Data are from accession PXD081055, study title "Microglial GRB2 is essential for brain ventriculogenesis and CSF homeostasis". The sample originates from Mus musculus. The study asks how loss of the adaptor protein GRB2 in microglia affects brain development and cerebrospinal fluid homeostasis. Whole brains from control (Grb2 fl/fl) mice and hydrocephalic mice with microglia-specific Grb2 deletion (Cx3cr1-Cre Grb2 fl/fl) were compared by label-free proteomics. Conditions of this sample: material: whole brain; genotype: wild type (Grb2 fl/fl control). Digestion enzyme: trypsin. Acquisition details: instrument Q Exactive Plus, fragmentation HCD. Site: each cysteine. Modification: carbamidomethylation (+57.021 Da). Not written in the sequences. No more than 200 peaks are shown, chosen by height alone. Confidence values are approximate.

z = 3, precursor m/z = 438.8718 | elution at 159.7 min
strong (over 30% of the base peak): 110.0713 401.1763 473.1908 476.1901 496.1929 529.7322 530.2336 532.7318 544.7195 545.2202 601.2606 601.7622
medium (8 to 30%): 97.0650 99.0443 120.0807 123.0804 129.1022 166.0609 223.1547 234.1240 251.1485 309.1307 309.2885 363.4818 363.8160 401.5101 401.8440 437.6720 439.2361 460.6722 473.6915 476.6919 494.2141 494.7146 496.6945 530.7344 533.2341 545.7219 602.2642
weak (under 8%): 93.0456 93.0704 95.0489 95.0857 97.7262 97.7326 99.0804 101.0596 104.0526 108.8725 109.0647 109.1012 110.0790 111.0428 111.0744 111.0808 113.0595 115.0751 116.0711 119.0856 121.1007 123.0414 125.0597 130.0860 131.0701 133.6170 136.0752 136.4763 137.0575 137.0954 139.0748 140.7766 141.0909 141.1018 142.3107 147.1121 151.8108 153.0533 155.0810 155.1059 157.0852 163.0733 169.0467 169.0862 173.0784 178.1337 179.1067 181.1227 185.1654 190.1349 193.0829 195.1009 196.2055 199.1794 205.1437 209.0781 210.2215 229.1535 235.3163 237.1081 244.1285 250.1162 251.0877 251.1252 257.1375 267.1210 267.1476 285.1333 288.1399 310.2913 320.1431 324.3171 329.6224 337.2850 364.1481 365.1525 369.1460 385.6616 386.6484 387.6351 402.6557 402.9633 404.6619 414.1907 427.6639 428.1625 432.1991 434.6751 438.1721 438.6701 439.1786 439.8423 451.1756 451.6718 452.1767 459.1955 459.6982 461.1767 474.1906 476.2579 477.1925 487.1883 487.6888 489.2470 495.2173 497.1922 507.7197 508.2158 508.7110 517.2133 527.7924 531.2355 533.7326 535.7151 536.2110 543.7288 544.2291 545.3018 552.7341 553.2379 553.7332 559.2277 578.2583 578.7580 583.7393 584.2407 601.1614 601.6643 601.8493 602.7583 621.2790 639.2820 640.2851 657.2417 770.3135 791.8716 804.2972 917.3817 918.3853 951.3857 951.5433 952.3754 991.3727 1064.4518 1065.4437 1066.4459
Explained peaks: nothing assigned
Best hit: no reliable match
Precursor neutral mass: 1313.594 Da